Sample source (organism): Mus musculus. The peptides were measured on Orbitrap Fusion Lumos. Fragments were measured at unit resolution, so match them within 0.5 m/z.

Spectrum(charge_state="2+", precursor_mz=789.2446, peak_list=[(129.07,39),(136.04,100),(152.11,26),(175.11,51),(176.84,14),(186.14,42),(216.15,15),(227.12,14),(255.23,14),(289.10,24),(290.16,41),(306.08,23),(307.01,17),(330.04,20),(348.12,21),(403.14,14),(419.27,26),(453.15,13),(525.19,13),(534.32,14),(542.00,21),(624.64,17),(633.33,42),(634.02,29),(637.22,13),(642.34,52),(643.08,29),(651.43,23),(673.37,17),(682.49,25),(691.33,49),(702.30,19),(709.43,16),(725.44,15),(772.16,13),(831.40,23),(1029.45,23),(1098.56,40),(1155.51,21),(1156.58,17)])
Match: KGS(ph)S(ph)EES(ph)VDEDR (confident, 99%)
Calculated mass: 1576.4733 Da; From protein: Ankyrin-2 (Ank2, Q8C8R3); Position in protein: 1697-1708; Measured neutral mass: 1576.475 Da; Stretches of unproven order: S3-S7
Fragment matches:
175.11,y1+
186.14,b2+
255.23,b3-H3PO4+
290.16,y2+
419.27,y3+
534.32,y4+
633.33,y5+
702.30,y6-H3PO4+
725.44,y11++
831.40,y7-H3PO4+